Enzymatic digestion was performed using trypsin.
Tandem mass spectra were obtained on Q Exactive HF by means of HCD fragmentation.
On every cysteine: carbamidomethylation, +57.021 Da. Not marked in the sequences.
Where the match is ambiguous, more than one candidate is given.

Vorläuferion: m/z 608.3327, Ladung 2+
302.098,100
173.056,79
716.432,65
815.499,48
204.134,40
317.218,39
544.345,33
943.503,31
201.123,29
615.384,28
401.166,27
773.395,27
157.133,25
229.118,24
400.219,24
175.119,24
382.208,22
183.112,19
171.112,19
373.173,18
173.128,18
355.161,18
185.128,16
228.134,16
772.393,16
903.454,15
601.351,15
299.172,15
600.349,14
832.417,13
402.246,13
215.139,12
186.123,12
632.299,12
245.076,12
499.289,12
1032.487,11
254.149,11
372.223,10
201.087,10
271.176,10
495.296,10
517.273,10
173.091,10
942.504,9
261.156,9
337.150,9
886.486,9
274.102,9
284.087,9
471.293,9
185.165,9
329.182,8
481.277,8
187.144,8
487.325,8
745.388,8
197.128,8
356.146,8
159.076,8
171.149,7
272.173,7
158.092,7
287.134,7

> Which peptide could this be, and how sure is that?
- GDEVVTAGGLIGK (prob. 99%)

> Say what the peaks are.
y2: 204.13
y3: 317.22
y5: 487.33
y6: 544.35
y7: 615.38
y8: 716.43
y9: 815.50
b2: 173.06
b3: 302.10
b4: 401.17
y2-18: 186.12
b3-18: 284.09
a3: 274.10
a4: 373.17
int(GL): 171.11
int(TA): 173.09
int(VT-28): 173.13
int(VT-18): 183.11
int(VT): 201.12
int(GGL): 228.13
int(EV): 229.12
int(DE): 245.08
int(TAGG): 287.13
int(AGGL): 299.17
int(VTAG): 329.18